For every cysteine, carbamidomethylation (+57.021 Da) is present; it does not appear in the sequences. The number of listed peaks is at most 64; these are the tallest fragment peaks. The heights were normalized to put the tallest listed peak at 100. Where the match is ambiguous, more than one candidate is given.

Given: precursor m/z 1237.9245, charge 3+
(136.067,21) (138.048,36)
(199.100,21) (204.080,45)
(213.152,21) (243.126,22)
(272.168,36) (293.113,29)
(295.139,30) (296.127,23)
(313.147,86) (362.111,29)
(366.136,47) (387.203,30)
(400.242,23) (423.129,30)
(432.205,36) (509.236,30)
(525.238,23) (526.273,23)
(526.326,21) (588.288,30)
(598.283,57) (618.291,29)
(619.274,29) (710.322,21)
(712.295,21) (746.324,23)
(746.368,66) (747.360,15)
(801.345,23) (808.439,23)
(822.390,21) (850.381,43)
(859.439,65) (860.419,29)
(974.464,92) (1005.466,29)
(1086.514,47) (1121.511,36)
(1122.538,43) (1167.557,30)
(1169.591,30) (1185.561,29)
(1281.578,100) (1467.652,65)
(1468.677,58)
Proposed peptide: ILCSNPNTGEVLYELPTNTQWCFDIQWCPR
How sure: highly likely, 90%
Molecular formula: C164H243N43O50S3
Share of listed intensity explained: 36%
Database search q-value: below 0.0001
Protein match: Protein transport protein Sec31A (SEC31A, O94979)
Residues: 285-314
Protein's organism: Homo sapiens
Neutral mass: 3710.752 Da
Fragment annotation:
(136.067,21)(n/a) (138.048,36)(n/a)
(199.100,21)(n/a) (204.080,45)(n/a)
(213.152,21)(n/a) (243.126,22)(n/a)
(272.168,36)(y2+) (293.113,29)(n/a)
(295.139,30)(n/a) (296.127,23)(n/a)
(313.147,86)(n/a) (362.111,29)(n/a)
(366.136,47)(n/a) (387.203,30)(b3+)
(400.242,23)(n/a) (423.129,30)(n/a)
(432.205,36)(y3+) (509.236,30)(n/a)
(525.238,23)(n/a) (526.273,23)(n/a)
(526.326,21)(n/a) (588.288,30)(b5+)
(598.283,57)(n/a) (618.291,29)(y4+)
(619.274,29)(n/a) (710.322,21)(n/a)
(712.295,21)(n/a) (746.324,23)(n/a)
(746.368,66)(n/a) (747.360,15)(n/a)
(801.345,23)(n/a) (808.439,23)(n/a)
(822.390,21)(n/a) (850.381,43)(n/a)
(859.439,65)(y6+) (860.419,29)(n/a)
(974.464,92)(y7+) (1005.466,29)(n/a)
(1086.514,47)(b10+) (1121.511,36)(y8+)
(1122.538,43)(n/a) (1167.557,30)(b11-H2O+)
(1169.591,30)(n/a) (1185.561,29)(b11+)
(1281.578,100)(y9+) (1467.652,65)(y10+)
(1468.677,58)(n/a)

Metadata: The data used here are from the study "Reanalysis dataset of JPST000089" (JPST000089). The specimen is from Homo sapiens. Peptides were identified with three search engines combined by a search-engine-independent score at 1% false discovery rate. Runs appear to be repeated analyses of one cell line without experimental groups. Sample details: strain: TIG-120; material: dermal fibroblast cells. The peptides result from digestion with trypsin. What were the spectra measured on? TripleTOF 5600.